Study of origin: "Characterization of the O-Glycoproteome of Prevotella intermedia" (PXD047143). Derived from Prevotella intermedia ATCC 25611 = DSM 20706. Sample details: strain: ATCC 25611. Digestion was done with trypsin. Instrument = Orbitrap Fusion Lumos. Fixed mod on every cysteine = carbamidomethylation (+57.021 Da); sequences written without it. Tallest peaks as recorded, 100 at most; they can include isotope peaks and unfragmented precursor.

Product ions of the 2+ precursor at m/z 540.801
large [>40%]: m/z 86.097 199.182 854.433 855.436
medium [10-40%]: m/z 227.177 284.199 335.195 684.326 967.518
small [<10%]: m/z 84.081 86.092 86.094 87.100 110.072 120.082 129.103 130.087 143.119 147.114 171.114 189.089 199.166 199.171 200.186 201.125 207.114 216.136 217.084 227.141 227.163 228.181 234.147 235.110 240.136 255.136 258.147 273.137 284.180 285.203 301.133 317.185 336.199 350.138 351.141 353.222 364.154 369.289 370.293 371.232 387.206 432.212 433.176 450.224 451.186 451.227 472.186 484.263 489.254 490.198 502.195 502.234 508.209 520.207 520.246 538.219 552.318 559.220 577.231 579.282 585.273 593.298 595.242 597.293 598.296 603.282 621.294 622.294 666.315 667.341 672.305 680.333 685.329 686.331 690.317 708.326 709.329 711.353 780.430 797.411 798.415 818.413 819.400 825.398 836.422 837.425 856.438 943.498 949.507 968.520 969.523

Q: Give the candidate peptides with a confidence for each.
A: IIGISFDTSK
Probability correct: 0.99
Also possible: n/a

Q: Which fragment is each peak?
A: 84.081 [immonium K-NH3], 86.097 [immonium L/I], 87.100 [immonium L/I iso1], 120.082 [immonium F], 129.103 [y1-H2O+], 130.087 [y1-NH3+], 143.119 [internal IG-CO], 147.114 [y1+], 171.114 [internal IG], 189.089 [internal TS], 199.182 [a2+], 200.186 [a2+ iso1], 201.125 [internal IS], 207.114 [internal SF-CO], 216.136 [y2-H2O+], 217.084 [internal DT], 227.177 [b2+], 228.181 [b2+ iso1], 234.147 [y2+], 235.110 [internal SF], 240.136 [internal GIS-H2O], 258.147 [internal GIS], 284.199 [b3+], 285.203 [b3+ iso1], 317.185 [y3-H2O+], 335.195 [y3+], 336.199 [y3+ iso1], 350.138 [internal SFD], 351.141 [internal SFD iso1], 364.154 [internal FDT], 371.232 [internal IGIS], 432.212 [y4-H2O+], 450.224 [y4+], 451.186 [internal SFDT], 451.227 [y4+ iso1], 484.263 [y9++], 579.282 [y5-H2O+], 597.293 [y5+], 598.296 [y5+ iso1], 666.315 [y6-H2O+], 684.326 [y6+], 685.329 [y6+ iso1], 686.331 [y6+ iso2], 797.411 [y7+], 798.415 [y7+ iso1], 836.422 [y8-H2O+], 837.425 [y8-H2O+ iso1], 854.433 [y8+], 855.436 [y8+ iso1], 856.438 [y8+ iso2], 949.507 [y9-H2O+], 967.518 [y9+], 968.520 [y9+ iso1], 969.523 [y9+ iso2]

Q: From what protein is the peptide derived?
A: Cytochrome C biogenesis protein (CTM58_09490, A0A2M8TWF1), residues 94 to 103; it is shared, with other genes numbering 12.

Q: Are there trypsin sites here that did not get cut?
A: No missed cleavages.

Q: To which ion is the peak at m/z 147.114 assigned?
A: The ion at m/z 147.114 is y1+, corresponding to the last residue (K), charge 1+.